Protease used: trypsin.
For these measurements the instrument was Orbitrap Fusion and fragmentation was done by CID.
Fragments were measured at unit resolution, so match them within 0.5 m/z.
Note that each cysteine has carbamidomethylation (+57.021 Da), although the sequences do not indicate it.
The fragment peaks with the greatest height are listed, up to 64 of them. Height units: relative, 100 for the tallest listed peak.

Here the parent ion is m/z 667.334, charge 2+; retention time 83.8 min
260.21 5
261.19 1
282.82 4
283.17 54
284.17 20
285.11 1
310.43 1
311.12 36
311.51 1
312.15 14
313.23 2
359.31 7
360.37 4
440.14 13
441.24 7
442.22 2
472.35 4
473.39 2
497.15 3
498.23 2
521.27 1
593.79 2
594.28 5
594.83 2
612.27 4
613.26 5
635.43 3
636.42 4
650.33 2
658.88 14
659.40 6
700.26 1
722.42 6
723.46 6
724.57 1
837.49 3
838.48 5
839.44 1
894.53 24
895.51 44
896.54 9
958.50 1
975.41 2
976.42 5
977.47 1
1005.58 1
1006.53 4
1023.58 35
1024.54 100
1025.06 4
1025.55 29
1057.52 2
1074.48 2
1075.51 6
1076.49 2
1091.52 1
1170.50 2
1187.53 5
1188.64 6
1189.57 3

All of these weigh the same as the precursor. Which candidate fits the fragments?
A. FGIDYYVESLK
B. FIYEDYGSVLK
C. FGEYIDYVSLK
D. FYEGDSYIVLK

Choice D (FYEGDSYIVLK). Totals of matched b and y ions: 4 for A, 7 for B, 7 for C and 16 for D.

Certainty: almost certain, 99%
Peak labels:
y2	260.21
a2	283.17
b2	311.12
y3	359.31
b3	440.14
y4	472.35
b4	497.15
y10²⁺	593.79
b5	612.27
y5	635.43
y6	722.42
y7	837.49
y8	894.53
b8	975.41
y9-NH3	1006.53
y9	1023.58
b9	1074.48
b10	1187.53